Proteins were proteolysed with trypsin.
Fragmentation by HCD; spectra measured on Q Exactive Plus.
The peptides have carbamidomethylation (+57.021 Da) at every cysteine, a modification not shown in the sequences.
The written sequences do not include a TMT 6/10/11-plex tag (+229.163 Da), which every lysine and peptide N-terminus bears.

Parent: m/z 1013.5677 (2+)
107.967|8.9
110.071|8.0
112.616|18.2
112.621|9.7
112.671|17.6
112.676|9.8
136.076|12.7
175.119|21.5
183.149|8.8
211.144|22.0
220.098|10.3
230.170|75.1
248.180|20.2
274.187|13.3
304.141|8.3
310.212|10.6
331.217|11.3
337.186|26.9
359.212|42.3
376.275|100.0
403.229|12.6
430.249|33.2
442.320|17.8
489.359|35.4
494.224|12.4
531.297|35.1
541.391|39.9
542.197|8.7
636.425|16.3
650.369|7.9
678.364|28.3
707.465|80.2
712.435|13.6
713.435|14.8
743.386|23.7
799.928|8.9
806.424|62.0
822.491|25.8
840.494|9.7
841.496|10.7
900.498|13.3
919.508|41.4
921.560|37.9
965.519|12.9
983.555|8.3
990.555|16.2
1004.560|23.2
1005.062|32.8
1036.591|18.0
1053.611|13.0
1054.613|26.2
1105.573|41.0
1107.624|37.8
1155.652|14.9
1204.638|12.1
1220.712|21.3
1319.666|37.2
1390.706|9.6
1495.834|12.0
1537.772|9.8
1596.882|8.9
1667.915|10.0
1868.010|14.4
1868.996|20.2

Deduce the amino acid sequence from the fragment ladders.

Converting the precursor at m/z 1013.5677 (2+) to neutral mass gives 2025.121 Da.

y ladder, read from the C-terminal end, beginning with water plus a proton (19.018):
y1 376.275: +357.257 = K(+229.16)
y2 489.359: +113.084 = L/I
y3 636.425: +147.066 = F
y4 707.465: +71.040 = A
y5 822.491: +115.026 = D
y6 921.560: +99.069 = V
y7 1036.591: +115.031 = D
y8 1107.624: +71.033 = A
y9 1220.712: +113.088 = L/I
y11 1495.834: +275.122 = a gap that could be F + Q
y12 1596.882: +101.048 = T
y13 1667.915: +71.033 = A
Interval from the last y ion to the full peptide (MH+): 358.21 = E with the terminal +229.16

For the b series, read from the N-terminus and start from a proton (1.007):
b1 359.212: +358.205 = E with the terminal +229.16
b2 430.249: +71.037 = A
b3 531.297: +101.048 = T
b4 678.364: +147.067 = F
b5 806.424: +128.060 = Q
b6 919.508: +113.084 = L/I
b 1105.573: +186.065 = a gap that could be W, or A + D, or E + G
b 1204.638: +99.065 = V
b 1319.666: +115.028 = D
b 1390.706: +71.040 = A
b 1537.772: +147.066 = F
Gap between the last b ion and the whole peptide (MH+, less water): 470.35 = a gap that could be K(+229.16) + L/I

EATFQIADVDAFLK is the matched peptide, and its calculated mass is 2025.119 Da. Caveat: nothing in these steps tells L from I.

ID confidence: 99%
Ion assignments:
intact tag 230.170
a1 331.217
b1 359.212
y1 376.275
b2 430.249
y2 489.359
b3 531.297
y3 636.425
a4 650.369
b4 678.364
y4 707.465
b5 806.424
y5 822.491
b6 919.508
y6 921.560
precursor-H2O++ 1004.560
precursor-H2O++ isotope 1005.062
y7 1036.591
b8 1105.573
y8 1107.624
b9 1204.638
y9 1220.712
b10 1319.666
b11 1390.706
y11 1495.834
b12 1537.772
y12 1596.882
y13 1667.915